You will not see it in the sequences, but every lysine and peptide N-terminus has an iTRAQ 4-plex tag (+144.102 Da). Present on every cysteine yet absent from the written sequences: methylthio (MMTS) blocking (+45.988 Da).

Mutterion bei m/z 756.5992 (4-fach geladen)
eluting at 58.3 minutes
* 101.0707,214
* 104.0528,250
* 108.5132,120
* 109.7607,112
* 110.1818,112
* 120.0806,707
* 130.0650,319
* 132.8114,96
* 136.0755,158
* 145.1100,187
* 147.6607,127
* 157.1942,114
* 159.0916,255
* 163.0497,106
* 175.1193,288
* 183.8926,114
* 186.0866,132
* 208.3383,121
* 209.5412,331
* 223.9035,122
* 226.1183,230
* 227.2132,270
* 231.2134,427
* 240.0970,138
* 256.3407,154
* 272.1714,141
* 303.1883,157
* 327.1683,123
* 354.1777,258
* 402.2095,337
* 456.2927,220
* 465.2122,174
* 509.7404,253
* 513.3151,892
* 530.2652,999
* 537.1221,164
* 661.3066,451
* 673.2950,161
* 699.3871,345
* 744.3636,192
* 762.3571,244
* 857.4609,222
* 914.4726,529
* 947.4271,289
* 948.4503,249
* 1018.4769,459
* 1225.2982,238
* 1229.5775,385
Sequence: AADQMTGQAFNDVGPM(+15.99)GEEGTGWGPALR
Confidence: 90%
Modified residues: oxidation on M16
Formula: C125[13C]3H195N36[15N]O44S2
Calculated mass: 3022.3671 Da
Intensity explained: 60%
Backbone bonds with an ion: 13 of 27
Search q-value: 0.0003
Fragment assignments: 101.0707 [imm. Q] | 104.0528 [imm. M] | 120.0806 [imm. F] | 145.1100 [tag ion] | 159.0916 [imm. W] | 175.1193 [y1] | 186.0866 [internal GQ] | 226.1183 [internal GPA] | 402.2095 [b3] | 456.2927 [y4] | 513.3151 [y5] | 530.2652 [b4] | 661.3066 [b5] | 699.3871 [y6] | 762.3571 [b6] | 857.4609 [y8] | 914.4726 [y9] | 947.4271 [b8] | 1018.4769 [b9] | 1229.5775 [y12]

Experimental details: The study covers Triticum aestivum and Triticum turgidum subsp. durum. Proteolytic enzyme: trypsin. The data come from Q Exactive HF.